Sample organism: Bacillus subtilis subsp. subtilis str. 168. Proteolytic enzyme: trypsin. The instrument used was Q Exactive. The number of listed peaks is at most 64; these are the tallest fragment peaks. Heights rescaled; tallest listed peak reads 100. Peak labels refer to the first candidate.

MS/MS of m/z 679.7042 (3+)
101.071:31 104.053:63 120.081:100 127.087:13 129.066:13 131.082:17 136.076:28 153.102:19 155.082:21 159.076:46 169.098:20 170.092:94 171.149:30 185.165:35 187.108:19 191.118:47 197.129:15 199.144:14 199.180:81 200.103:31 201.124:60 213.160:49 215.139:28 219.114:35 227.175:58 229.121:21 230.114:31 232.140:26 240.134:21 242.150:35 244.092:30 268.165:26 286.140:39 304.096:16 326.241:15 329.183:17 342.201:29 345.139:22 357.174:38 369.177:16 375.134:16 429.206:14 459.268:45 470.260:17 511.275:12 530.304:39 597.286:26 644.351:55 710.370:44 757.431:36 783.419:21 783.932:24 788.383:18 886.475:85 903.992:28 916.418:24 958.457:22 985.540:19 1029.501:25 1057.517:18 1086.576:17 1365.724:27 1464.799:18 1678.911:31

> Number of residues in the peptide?
Residues: 20.

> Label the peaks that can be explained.
y9 = 886.475; a2 = 199.180; b2 = 227.175; y7 = 644.351; y5 = 459.268; b7 = 710.370; y6 = 530.304; EIN internal = 357.174; y8 = 757.431; immonium Q = 101.071; b3 = 342.201; y2 = 232.140; y10 = 985.540; QTV internal = 329.183; PDGV internal = 369.177

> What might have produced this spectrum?
IIDPDGVIQTVEINAGGIGR 0.99